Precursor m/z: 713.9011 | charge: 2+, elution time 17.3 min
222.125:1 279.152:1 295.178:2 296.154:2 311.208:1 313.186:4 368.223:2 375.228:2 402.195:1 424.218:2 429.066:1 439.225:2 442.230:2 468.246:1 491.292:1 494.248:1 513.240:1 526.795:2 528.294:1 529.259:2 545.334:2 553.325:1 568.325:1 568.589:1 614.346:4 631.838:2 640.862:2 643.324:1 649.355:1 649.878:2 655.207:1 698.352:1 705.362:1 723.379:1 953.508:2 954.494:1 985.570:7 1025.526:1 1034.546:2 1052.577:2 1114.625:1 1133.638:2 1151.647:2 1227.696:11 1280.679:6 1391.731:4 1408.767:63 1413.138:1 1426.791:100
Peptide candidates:
#1 QALESGKPAAVVEK [99%]
Mods: none
Molecular formula: C62H107N17O21
Theoretical neutral mass: 1425.7827 Da
Error: +3.4 ppm
Backbone bonds with an ion: 10 of 13
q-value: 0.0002
Protein match: Elongation factor Ts (tsf, B8GWS2)
Position in protein: 224-237
Taxon: Caulobacter vibrioides
Precursor neutral mass: 1425.788 Da
Termini: one end was not made by the enzyme
Peak assignments: 295.178 -> b3-18 | 313.186 -> b3 | 375.228 -> y3 | 424.218 -> b4-18 | 442.230 -> b4 | 468.246 -> b10-18(2+) | 526.795 -> b11(2+) | 528.294 -> y5-17 | 529.259 -> b5 | 545.334 -> y5 | 614.346 -> y12(2+) | 631.838 -> b13-18(2+) | 640.862 -> y13-18(2+) | 649.878 -> y13(2+) | 953.508 -> b10 | 985.570 -> y10 | 1034.546 -> b11-18 | 1052.577 -> b11 | 1114.625 -> y11 | 1133.638 -> b12-18 | 1151.647 -> b12 | 1227.696 -> y12 | 1280.679 -> b13 | 1426.791 -> prec

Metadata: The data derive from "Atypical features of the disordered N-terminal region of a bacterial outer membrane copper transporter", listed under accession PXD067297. The sample was taken from Caulobacter vibrioides NA1000. The sample: strain: NA1000; medium: PYE. Digestion enzyme: trypsin. MS instrument: timsTOF Pro.